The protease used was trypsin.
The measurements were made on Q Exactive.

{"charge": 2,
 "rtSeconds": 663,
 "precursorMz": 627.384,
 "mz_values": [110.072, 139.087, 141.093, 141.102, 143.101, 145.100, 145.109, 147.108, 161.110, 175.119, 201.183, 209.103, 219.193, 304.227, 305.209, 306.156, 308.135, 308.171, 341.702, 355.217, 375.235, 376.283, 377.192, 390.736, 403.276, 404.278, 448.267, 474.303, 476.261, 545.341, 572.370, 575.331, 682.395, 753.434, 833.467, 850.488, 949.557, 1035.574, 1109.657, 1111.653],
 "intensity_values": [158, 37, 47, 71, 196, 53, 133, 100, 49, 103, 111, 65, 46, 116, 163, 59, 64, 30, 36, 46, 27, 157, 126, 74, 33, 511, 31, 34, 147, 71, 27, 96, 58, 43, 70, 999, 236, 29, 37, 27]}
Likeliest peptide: (itraq8)-VPAHAVVTR, probability 0.99
Monoisotopic mass: 1252.7559 Da
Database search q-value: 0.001
Residues the ladder does not order: V7-T8
Assigned peaks: [(175.119, "y1"), (375.235, "y3"), (474.303, "y4"), (545.341, "y5"), (682.395, "y6"), (341.702, "y6²⁺"), (753.434, "y7"), (850.488, "y8"), (404.278, "b1"), (572.370, "b3"), (355.217, "b4²⁺"), (390.736, "b5²⁺"), (833.467, "y8-NH3"), (376.283, "a1"), (209.103, "int. AH"), (306.156, "int. PAH"), (308.171, "int. HAV"), (377.192, "int. PAHA"), (476.261, "int. PAHAV"), (575.331, "int. PAHAVV"), (110.072, "imm(H)")]